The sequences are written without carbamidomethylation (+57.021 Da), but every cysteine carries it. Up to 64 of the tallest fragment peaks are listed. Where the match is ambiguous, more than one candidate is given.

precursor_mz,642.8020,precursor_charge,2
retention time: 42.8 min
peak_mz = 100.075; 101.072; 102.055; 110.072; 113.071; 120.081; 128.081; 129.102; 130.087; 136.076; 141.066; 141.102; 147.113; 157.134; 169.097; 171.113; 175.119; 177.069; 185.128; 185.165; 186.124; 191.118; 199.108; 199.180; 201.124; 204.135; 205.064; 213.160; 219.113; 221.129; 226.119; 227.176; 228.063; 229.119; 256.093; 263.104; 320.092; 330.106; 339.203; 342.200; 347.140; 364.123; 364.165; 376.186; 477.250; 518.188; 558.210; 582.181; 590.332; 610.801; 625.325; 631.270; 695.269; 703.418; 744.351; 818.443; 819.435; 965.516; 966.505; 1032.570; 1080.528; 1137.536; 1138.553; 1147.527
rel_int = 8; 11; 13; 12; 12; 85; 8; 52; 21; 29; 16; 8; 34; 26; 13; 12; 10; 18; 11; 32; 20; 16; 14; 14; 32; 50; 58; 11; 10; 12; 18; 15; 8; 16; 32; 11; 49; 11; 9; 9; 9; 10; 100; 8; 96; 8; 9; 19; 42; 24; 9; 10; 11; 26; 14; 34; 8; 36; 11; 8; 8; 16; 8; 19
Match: M[Oxidation]GDFDLILCGK
Est. probability: 99%
Competing matches: none
Formula: C55H89N13O18S2
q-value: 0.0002
Species: Anaerostipes caccae
Measured neutral mass: 1283.589 Da
Labelled peaks:
ion	m/z
F immonium	120.081
y1-18	129.102
y1-17	130.087
b2-64	141.066
y1	147.113
a2	177.069
y2-18	186.124
internal-LI-28	199.180
internal-DL-28	201.124
y2	204.135
b2	205.064
internal-LI	227.176
internal-DL	229.119
b3-64	256.093
internal-DF	263.104
b3	320.092
internal-DLI	342.200
y3-17	347.140
y3	364.165
internal-FDL	376.186
y4	477.250
b5-64	518.188
b5	582.181
y5	590.332
p-64^2+	610.801
b6-64	631.270
b6	695.269
y6	703.418
y7	818.443
y8	965.516
y9	1080.528

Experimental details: The study covers Anaerostipes caccae and Pseudoramibacter alactolyticus. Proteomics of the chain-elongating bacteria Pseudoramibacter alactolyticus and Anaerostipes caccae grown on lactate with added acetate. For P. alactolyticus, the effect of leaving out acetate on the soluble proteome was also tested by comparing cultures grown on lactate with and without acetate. Sample conditions: material: cells; time: mid-exponential phase. The digest was prepared with trypsin. Spectra were recorded on Q Exactive using HCD fragmentation.